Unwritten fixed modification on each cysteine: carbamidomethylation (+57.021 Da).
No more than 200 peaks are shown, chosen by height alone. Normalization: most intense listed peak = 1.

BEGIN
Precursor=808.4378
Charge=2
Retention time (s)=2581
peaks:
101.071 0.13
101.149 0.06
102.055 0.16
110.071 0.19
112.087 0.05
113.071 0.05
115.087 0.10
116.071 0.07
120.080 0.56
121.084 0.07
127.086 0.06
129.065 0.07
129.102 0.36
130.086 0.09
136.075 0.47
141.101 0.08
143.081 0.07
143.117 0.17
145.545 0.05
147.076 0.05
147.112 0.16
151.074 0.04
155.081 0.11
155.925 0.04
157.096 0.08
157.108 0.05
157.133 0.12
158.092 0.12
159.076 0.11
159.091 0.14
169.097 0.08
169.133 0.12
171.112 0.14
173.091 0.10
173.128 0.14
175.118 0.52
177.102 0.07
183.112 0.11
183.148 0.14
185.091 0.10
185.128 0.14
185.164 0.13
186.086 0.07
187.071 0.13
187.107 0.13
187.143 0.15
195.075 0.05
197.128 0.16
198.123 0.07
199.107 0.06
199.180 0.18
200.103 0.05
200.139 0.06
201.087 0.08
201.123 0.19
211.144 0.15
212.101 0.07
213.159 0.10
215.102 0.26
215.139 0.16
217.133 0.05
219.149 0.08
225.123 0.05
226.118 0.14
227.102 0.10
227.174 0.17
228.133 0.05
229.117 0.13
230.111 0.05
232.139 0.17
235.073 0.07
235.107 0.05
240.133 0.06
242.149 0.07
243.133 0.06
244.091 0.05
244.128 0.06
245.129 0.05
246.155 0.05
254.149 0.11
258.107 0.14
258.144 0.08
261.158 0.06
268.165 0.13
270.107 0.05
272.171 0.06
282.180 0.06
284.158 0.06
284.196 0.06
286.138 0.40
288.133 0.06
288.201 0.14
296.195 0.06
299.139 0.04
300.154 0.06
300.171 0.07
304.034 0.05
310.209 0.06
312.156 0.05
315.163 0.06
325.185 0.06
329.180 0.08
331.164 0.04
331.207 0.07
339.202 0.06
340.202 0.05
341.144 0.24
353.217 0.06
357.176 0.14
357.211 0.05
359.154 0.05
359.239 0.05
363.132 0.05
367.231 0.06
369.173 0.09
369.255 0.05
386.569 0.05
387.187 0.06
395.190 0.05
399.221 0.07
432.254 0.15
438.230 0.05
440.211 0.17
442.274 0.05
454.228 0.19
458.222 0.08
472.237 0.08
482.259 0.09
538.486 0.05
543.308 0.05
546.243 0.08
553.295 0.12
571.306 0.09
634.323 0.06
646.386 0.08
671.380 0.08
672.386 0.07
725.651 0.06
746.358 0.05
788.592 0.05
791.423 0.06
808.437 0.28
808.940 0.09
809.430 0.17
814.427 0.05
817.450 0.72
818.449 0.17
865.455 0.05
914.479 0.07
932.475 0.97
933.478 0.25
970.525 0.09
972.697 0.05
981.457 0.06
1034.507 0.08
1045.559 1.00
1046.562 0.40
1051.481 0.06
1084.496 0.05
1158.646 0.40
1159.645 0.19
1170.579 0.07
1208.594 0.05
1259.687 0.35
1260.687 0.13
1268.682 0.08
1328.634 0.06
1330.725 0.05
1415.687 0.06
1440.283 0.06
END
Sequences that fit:
#1 VDAATLLDGNTLTVGR	0.99
Elemental formula: C68H118N20O25
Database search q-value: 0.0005
Neutral mass: 1614.861 Da
Order not shown by the fragments: V1-D2, G9-N10, T11-L12
Peak annotations: [(112.087, "imm(R-NH3)"), (157.108, "y1-H2O"), (158.092, "y1-NH3"), (175.118, "y1"), (187.107, "a2"), (215.102, "b2"), (226.118, "int AAT-H2O"), (232.139, "y2"), (244.128, "int AAT"), (258.107, "int DAA"), (258.144, "a3"), (286.138, "b3"), (329.180, "a4"), (331.207, "y3"), (357.176, "b4"), (357.211, "int AATL"), (359.154, "int DAAT"), (399.221, "int LLDG"), (432.254, "y4"), (440.211, "b5-H2O"), (458.222, "b5"), (543.308, "a6"), (553.295, "b6-H2O"), (571.306, "b6"), (646.386, "y6"), (808.437, "p^2"), (808.940, "p^2 M+1"), (817.450, "y8"), (818.449, "y8 M+1"), (932.475, "y9"), (933.478, "y9 M+1"), (1045.559, "y10"), (1046.562, "y10 M+1"), (1158.646, "y11"), (1159.645, "y11 M+1"), (1259.687, "y12"), (1260.687, "y12 M+1"), (1330.725, "y13")]

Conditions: Cleaved with trypsin.